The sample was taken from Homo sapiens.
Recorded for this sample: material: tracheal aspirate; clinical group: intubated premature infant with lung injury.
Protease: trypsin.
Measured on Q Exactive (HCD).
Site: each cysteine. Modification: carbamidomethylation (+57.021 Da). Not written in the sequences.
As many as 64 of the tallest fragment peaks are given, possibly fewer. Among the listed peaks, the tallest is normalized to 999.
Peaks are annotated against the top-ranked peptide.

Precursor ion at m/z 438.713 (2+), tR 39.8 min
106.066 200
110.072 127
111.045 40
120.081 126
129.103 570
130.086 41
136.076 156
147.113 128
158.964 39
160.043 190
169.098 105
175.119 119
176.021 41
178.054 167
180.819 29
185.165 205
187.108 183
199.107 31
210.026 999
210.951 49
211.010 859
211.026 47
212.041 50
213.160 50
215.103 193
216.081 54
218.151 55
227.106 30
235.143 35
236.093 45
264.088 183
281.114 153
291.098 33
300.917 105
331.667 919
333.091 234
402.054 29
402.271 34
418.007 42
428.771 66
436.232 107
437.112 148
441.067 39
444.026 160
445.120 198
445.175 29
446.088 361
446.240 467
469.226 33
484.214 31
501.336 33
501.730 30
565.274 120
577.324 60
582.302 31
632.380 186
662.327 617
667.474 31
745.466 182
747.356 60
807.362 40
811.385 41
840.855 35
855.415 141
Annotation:
y1 +R: 175.119
y3 +DR: 446.240
y5 +SE: 662.327
y5²⁺: 331.667
b2 +VD: 215.103
a2: 187.108
First choice: VDSEDRR
How sure: 30%